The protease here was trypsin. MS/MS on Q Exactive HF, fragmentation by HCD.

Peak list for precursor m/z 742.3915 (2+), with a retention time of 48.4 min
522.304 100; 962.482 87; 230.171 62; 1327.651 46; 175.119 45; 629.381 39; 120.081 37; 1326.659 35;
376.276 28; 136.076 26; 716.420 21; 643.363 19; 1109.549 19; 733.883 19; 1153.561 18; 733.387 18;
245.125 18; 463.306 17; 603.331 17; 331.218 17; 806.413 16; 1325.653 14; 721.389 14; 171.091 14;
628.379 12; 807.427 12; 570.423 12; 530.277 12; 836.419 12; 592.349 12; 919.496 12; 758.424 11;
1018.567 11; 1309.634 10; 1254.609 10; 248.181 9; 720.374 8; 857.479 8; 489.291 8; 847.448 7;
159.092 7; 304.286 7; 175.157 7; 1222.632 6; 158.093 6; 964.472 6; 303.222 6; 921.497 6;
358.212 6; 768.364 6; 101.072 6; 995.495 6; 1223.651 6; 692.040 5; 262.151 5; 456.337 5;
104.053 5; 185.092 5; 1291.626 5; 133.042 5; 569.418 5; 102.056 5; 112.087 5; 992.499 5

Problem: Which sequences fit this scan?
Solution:
  [TMT6plex]-TGTNLMDFLSR | high, 99%

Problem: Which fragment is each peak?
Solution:
522.304 y4
962.482 b7
230.171 cleaved tag
175.119 y1
120.081 imm(F)
716.420 b5
1109.549 b8
733.883 precursor-NH3++
1153.561 y10
733.387 precursor-H2O++
245.125 y2-NH3
603.331 b4
331.218 b1
489.291 b3
847.448 b6
1222.632 b9
158.093 y1-NH3
303.222 a1
358.212 y3-NH3
768.364 y6
995.495 y8
262.151 y2
104.053 imm(M)
112.087 imm(R-NH3)

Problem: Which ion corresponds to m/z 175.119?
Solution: The peak at m/z 175.119 is y1: the last residue (R), charge 1+.

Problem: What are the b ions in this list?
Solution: b1, b3, b4, b5, b6, b7, b8 and b9.

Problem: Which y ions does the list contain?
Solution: y1, y2, y4, y6, y8 and y10.

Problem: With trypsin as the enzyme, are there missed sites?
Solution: None were missed.